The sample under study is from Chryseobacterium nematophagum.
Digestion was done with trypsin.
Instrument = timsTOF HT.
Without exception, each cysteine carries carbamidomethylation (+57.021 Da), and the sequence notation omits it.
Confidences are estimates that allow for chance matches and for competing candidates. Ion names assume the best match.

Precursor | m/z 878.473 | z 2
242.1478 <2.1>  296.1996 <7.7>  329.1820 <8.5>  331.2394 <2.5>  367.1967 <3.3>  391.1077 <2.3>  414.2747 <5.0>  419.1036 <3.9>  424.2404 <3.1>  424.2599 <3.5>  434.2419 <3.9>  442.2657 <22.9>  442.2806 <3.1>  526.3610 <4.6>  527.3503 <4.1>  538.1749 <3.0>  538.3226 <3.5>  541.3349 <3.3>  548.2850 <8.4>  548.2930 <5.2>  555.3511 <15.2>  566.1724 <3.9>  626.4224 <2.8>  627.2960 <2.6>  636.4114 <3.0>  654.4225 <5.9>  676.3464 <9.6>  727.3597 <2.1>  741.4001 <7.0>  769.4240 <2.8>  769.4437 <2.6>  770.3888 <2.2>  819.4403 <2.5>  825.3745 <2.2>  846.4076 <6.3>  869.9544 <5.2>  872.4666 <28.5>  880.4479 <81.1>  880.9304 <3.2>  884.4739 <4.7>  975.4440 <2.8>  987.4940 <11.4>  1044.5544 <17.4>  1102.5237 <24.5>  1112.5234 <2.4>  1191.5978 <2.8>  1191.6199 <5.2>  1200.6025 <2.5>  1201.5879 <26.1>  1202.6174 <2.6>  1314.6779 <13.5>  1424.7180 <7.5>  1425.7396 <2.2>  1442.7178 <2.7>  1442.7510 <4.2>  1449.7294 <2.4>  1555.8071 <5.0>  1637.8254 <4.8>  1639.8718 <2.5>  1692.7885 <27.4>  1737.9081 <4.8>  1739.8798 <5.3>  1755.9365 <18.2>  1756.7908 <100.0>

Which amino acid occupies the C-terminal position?
K (lysine).

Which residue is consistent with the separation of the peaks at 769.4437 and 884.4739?
The difference is 115.0302, which corresponds to asparagine (N) with deamidation, residue mass 115.0269.

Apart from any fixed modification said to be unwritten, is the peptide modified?
Yes. To be listed: deamidation on N8.

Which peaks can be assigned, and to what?
296.1996 b3-H2O
329.1820 int(SLQ)
414.2747 a4
424.2599 b4-H2O
434.2419 y4
442.2657 b4
538.3226 b5-NH3
548.2850 y5
555.3511 b5
626.4224 a6
627.2960 int(PVQNGM)
636.4114 b6-H2O
654.4225 b6
676.3464 y6
769.4437 b7
869.9544 parent-NH3++
872.4666 y8
884.4739 b8
987.4940 y9
1102.5237 y10
1191.6199 b11-NH3
1201.5879 y11
1314.6779 y12
1424.7180 y13-H2O
1442.7178 y13
1555.8071 y14
1755.9365 parent

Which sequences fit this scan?
LSLQIVDN[Deamidated]PVQNGMVK 99%

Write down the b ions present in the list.
b4, b5, b6, b7 and b8.

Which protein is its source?
T9SS C-terminal target domain-containing protein (D1632_01235, A0A3M7LGC4), residues 869 to 884; the same sequence is also encoded elsewhere (other genes: 1).

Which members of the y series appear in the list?
y4, y5, y6, y8, y9, y10, y11, y12, y13 and y14.